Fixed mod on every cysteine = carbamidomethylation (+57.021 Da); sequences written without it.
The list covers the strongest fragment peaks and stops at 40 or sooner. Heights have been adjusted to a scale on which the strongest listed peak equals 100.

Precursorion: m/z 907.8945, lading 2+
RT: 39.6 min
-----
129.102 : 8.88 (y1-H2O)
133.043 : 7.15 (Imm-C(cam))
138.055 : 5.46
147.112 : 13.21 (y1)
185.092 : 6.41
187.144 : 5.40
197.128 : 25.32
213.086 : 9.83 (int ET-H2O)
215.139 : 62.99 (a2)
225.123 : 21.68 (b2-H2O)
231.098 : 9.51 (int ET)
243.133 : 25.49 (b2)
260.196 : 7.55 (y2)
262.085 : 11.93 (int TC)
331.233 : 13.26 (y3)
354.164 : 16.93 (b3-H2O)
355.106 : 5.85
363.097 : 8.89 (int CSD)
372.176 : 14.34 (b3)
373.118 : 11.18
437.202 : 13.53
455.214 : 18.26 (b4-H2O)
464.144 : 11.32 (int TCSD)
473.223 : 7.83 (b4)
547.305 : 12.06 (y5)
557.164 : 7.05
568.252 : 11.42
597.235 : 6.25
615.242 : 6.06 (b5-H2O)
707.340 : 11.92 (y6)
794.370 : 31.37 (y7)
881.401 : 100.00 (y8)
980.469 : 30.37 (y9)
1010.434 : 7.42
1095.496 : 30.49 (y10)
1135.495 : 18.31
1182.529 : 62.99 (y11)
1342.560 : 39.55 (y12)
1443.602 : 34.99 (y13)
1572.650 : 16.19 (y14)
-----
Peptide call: EIETCSDVSSCSEALK 99%
Modified residues: only the fixed ones
Share of listed intensity explained: 84%
Backbone bonds with an ion: 13 of 15
Neutral mass: 1813.774 Da
Residues the ladder does not order: E1-I2, S12-E13

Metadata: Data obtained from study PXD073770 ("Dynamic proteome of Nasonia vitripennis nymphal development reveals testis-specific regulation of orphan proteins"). Source organism: Nasonia vitripennis. Digestion protease: trypsin. Instrument | Q Exactive HF.